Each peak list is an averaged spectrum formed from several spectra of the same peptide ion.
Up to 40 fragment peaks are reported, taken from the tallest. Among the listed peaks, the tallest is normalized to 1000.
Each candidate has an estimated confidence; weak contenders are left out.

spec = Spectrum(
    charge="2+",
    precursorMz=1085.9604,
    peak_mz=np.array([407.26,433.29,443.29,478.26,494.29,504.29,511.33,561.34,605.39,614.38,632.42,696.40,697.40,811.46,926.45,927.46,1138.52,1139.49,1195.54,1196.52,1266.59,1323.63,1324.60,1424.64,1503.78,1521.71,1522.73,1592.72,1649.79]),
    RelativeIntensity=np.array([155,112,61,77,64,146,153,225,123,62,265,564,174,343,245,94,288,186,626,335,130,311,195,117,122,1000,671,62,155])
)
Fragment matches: 1521.71 (y16), 1522.73 (y16 iso1), 1195.54 (y12), 696.40 (y7), 811.46 (y8), 1196.52 (y12 iso1), 1323.63 (y14), 1138.52 (y11), 632.42 (b6-18), 926.45 (y9), 561.34 (b5-18), 1324.60 (y14 iso1), 1139.49 (y11 iso1), 697.40 (y7 iso1), 1649.79 (y18), 511.33 (y4), 504.29 (b4-18), 1266.59 (y13), 1503.78 (y16-18), 1424.64 (y15), 927.46 (y9 iso1), 1592.72 (y17)
Peptide call: ATWYGAPTGAGPDDDGGAC[Carbamidomethyl]GFK, 0.99
Modifications: carbamidomethylation on C19
Monoisotopic mass: 2169.9062 Da
Residues the ladder does not order: A1-Y4, P12-D13, G16-A18, C19-K22

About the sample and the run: Sample species: Zea mays. Fragmentation | HCD. Fragment tolerance: 0.5 m/z.